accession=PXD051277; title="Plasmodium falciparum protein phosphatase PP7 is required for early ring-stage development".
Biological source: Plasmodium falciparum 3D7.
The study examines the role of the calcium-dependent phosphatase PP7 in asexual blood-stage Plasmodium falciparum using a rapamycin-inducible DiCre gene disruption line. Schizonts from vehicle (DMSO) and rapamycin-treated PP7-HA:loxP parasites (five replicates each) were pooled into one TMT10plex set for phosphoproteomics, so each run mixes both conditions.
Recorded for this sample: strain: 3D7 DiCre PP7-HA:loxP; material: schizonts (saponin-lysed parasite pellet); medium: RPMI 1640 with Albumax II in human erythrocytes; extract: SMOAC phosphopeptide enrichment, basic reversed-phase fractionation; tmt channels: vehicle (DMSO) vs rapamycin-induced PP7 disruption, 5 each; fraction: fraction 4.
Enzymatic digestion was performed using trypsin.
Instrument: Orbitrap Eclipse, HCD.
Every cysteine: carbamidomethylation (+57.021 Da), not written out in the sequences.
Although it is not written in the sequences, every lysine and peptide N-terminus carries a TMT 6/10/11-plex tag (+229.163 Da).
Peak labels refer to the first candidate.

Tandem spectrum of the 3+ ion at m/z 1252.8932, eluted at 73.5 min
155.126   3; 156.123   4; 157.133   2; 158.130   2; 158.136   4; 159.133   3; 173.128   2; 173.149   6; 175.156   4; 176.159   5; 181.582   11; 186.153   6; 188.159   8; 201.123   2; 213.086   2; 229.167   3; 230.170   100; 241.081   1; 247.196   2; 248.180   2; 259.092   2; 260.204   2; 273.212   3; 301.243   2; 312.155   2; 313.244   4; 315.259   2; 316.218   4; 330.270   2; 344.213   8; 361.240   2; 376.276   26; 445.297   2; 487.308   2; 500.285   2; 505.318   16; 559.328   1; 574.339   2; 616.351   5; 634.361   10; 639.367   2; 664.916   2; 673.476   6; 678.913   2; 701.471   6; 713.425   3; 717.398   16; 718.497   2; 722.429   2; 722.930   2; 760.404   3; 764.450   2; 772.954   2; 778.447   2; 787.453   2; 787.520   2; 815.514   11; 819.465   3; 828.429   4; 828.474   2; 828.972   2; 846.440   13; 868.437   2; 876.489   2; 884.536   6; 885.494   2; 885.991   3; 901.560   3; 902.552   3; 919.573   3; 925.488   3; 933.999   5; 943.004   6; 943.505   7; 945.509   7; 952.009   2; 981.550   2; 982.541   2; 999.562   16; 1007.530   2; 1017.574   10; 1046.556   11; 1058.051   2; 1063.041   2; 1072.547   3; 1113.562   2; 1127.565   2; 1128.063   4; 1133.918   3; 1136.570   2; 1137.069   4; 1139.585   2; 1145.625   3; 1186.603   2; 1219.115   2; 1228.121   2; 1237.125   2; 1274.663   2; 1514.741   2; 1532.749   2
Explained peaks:
376.28	y1 +K
505.32	y2 +E
634.36	y3 +E
344.21	b1 +N
701.47	b2 +K
815.51	b3 +N
487.31	y2-18
616.35	y3-18
717.40	y4-64
846.44	y5-64
945.51	y6-64
884.54	b4-98
999.56	b5-98
500.29	b5-98(2+)
678.91	b6-98(2+)
722.43	b7-98(2+)
316.22	a1
673.48	a2
787.52	a3
574.34	int. KSE
230.17	intact tag
722.93	b7-98(2+) 13C
Proposed peptide: NKNS[Phospho]DKSET[Phospho]NDEEEVT[Phospho]VEM[Oxidation]EEK, probability 35%; NKNSDKS[Phospho]ET[Phospho]NDEEEVT[Phospho]VEM[Oxidation]EEK, probability 25%; NKNS[Phospho]DKS[Phospho]ETNDEEEVT[Phospho]VEM[Oxidation]EEK, probability 10%; NKNS[Phospho]DKS[Phospho]ET[Phospho]NDEEEVTVEM[Oxidation]EEK, probability 10%
Measured neutral mass: 3755.658 Da